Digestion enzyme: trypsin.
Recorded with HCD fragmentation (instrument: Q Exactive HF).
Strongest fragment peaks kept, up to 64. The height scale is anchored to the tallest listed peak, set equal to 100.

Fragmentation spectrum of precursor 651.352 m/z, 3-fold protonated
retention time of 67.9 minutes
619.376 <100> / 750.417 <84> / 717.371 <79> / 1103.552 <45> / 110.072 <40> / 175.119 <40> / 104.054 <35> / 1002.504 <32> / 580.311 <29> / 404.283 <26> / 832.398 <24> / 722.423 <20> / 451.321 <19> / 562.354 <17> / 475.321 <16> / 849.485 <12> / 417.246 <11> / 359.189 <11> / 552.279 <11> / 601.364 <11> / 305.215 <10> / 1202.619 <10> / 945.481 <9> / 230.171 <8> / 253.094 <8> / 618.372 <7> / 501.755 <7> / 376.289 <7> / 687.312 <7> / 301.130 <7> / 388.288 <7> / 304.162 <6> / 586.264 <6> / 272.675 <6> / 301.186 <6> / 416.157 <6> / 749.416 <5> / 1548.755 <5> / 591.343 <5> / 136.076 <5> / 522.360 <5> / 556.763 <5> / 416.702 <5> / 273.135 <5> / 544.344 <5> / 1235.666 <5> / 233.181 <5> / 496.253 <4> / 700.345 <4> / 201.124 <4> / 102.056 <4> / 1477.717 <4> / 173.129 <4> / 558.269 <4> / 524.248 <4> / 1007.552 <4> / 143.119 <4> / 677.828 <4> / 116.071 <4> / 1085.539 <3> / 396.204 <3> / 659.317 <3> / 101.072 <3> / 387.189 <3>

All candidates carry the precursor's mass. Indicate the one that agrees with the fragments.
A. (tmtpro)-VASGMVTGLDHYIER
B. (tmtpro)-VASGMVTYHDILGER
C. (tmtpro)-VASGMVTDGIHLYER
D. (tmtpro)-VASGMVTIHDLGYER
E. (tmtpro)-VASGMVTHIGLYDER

Answer: A ((tmtpro)-VASGMVTGLDHYIER). Ion types: b and y; matched: 24 for A, 15 for B, 19 for C, 16 for D and 15 for E.

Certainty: 0.99
Labelled peaks:
b(4): 619.376
b(5): 750.417
y(5): 717.371
y(9): 1103.552
immonium H: 110.072
y(1): 175.119
immonium M: 104.054
y(8): 1002.504
y(4): 580.311
b(1): 404.283
y(6): 832.398
a(5): 722.423
b(3): 562.354
b(2): 475.321
b(6): 849.485
y(3): 417.246
y(5)^2: 359.189
y(9)^2: 552.279
b(4)-H2O: 601.364
whole tag: 305.215
y(10): 1202.619
y(7): 945.481
internal DH: 253.094
y(8)^2: 501.755
a(1): 376.289
internal HY: 301.130
y(2): 304.162
internal DHY: 416.157
y(14): 1548.755
immonium Y: 136.076
y(6)^2: 416.702
internal HY-CO: 273.135
b(3)-H2O: 544.344
b(10): 1235.666
y(5)-NH3: 700.345
internal VT: 201.124
immonium E: 102.056
y(13): 1477.717
internal VT-CO: 173.129
b(8): 1007.552
y(9)-H2O: 1085.539
internal TGLD: 387.189